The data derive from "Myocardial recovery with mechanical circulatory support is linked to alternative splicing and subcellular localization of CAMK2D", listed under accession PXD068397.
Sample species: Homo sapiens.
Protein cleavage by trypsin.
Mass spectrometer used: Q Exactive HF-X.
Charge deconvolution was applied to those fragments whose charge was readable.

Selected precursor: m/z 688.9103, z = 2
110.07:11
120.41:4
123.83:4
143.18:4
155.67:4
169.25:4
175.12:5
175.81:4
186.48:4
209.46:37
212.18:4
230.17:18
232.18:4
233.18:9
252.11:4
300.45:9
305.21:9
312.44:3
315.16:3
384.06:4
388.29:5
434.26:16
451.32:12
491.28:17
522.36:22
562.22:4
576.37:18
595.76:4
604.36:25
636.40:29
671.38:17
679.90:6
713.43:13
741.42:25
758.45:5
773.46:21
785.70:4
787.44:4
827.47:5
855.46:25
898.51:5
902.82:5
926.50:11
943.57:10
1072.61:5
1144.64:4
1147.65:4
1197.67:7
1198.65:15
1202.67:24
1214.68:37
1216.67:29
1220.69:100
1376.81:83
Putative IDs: {"[+304.2071]-EGLHNAK[+304.2071]": 0.99}
Matched intensity: 48%; Species: Homo sapiens; Precursor neutral mass: 1375.806 Da
Peak labels:
110.07	imm H
305.21	tag ion
434.26	b1
451.32	y1
491.28	b2
522.36	y2
576.37	a3
604.36	b3
636.40	y3
679.90	precursor-H2O 2+
713.43	a4
741.42	b4
773.46	y4
827.47	a5
855.46	b5
898.51	a6
926.50	b6
943.57	y6
1376.81	precursor